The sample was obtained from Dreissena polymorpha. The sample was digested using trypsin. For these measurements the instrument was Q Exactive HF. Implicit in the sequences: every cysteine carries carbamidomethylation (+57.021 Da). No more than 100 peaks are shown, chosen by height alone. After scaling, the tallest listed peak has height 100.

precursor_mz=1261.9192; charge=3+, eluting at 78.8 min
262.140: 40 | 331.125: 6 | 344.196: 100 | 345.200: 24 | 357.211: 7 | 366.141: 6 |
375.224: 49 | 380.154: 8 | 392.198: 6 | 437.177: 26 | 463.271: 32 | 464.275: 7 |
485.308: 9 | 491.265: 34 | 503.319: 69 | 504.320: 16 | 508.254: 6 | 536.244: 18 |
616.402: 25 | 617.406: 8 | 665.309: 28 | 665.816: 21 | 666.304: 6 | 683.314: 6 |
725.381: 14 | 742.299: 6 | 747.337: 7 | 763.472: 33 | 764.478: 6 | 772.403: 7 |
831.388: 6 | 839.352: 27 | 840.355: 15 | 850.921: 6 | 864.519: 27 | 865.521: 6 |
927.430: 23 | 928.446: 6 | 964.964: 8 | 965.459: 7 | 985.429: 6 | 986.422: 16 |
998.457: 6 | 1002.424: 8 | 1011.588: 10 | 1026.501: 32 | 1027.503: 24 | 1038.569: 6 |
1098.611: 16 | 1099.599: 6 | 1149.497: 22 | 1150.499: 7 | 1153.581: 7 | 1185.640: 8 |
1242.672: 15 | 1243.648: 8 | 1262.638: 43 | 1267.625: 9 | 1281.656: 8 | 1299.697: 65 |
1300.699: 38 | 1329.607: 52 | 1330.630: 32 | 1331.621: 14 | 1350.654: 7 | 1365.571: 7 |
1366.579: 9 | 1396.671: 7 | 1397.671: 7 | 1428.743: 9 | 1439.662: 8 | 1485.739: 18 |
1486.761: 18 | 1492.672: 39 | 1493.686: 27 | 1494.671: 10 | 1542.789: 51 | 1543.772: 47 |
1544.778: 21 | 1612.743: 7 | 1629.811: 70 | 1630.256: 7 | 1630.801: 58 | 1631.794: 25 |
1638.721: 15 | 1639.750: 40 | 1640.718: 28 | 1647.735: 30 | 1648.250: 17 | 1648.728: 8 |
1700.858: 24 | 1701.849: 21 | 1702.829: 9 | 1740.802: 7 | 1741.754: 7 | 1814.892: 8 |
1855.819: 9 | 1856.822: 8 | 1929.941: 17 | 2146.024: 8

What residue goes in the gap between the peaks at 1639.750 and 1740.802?
Peak-to-peak difference 101.052; matches threonine (T), residue mass 101.048.

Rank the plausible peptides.
PFVFPHSDVSTDYFTDNNASGGEGGSSFTFIKIDK, almost certain, 99%

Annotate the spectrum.
262.14 y2
331.13 int(TDN)
344.20 b3
345.20 b3 M+1
357.21 y3-H2O
375.22 y3
437.18 int(PHSD)
463.27 a4
464.28 a4 M+1
485.31 y4-H2O
491.27 b4
503.32 y4
504.32 y4 M+1
536.24 int(PHSDV)
616.40 y5
617.41 y5 M+1
665.31 b12^2
665.82 b12^2 M+1
725.38 b6
763.47 y6
764.48 y6 M+1
850.92 y17^2
864.52 y7
865.52 y7 M+1
927.43 b8
964.96 y19^2
965.46 y19^2 M+1
985.43 b17^2
1011.59 y8
1026.50 b9
1027.50 b9 M+1
1098.61 y9
1185.64 y10
1242.67 y11
1299.70 y12
1300.70 y12 M+1
1329.61 b12
1428.74 y13
1485.74 y14
1492.67 b13
1493.69 b13 M+1
1542.79 y15
1629.81 y16
1630.80 y16 M+1
1631.79 y16 M+2
1638.72 y31-NH3^2
1639.75 b14
1700.86 y17
1701.85 y17 M+1
1740.80 b15
1814.89 y18
1855.82 b16
1856.82 b16 M+1